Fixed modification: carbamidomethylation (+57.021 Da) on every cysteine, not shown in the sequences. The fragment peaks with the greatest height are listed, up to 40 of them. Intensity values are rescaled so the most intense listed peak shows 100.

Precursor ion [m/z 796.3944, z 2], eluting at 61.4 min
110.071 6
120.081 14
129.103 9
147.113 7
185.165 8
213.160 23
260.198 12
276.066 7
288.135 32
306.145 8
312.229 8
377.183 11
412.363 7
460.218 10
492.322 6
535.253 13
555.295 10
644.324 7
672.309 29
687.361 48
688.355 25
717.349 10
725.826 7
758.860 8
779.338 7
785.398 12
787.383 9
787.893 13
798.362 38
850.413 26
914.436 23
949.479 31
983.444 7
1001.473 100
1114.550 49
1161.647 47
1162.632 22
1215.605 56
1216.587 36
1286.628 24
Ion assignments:
y2+ +KL 260.198
y4+ +CD 535.253
y5+ +H 672.309
y6+ +L 785.398
y7+ +E 914.436
y8+ +S 1001.473
y9+ +L 1114.550
y10+ +T 1215.605
y11+ +A 1286.628
y12++ +F 717.349
b3+ +GTF 306.145
b4+ +A 377.183
y8-H2O+ 983.444
b3-H2O+ 288.135
b5-H2O+ 460.218
parent-H2O++ 787.383
parent-NH3++ 787.893
int CD 276.066
immonium H 110.071
immonium F 120.081
Putative peptide: GTFATLSELHCDKL
ID confidence: firm
Calculated mass: 1590.7712 Da
Precursor mass error: +1.9 ppm
Matched intensity: 54%
From protein: Hemoglobin subunit beta (HBB, P68871)
Species: Homo sapiens
Observed mass: 1590.774 Da
Specificity: one end was not made by the enzyme

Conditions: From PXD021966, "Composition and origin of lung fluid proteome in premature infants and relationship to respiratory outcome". The sample was prepared from Homo sapiens. Protease for the digest: trypsin. Fragmentation was carried out by HCD, with Q Exactive as the instrument.